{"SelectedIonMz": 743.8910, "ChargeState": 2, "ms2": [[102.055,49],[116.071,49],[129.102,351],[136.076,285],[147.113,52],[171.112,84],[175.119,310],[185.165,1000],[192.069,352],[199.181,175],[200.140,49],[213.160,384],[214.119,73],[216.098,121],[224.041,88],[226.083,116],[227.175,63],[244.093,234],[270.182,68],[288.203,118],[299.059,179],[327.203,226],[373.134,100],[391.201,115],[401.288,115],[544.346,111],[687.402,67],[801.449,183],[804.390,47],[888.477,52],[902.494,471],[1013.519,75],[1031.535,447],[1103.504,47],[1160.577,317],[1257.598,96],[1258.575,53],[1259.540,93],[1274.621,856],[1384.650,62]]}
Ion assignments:
- y1+ +R, 175.119
- y2+ +I, 288.203
- y3+ +L, 401.288
- y4+ +E[Methyl], 544.346
- y5+ +E[Methyl], 687.402
- y6+ +N, 801.449
- y7+ +T, 902.494
- y8+ +E, 1031.535
- y9+ +E, 1160.577
- y10+ +N, 1274.621
- b2+ +IV, 213.160
- b3+ +N, 327.203
- y8-H2O+, 1013.519
- y10-NH3+, 1257.598
- a2+, 185.165
- int. LI-CO, 199.181
- int. VN, 214.119
- int. TN, 216.098
- int. NE-H2O, 226.083
- int. LI, 227.175
- int. NE, 244.093
- int. NEE, 373.134
- E immonium, 102.055
Proposed peptide: IVNEETNE[Methyl]E[Methyl]LIR (confidence 0.90)
Mods: methylation on E8 and methylation on E9
Molecular formula: C63H107N17O24
Backbone bonds with an ion: 10 of 11
From protein: General stress protein 16U (yceD, P80875)
Order not fixed by the main ion series: I1-V2

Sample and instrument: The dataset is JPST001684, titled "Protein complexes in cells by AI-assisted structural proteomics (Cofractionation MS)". The sample comes from Bacillus subtilis subsp. subtilis str. 168. Experimental condition: strain: 168. The digesting enzyme was trypsin. Instrument for these spectra: Q Exactive.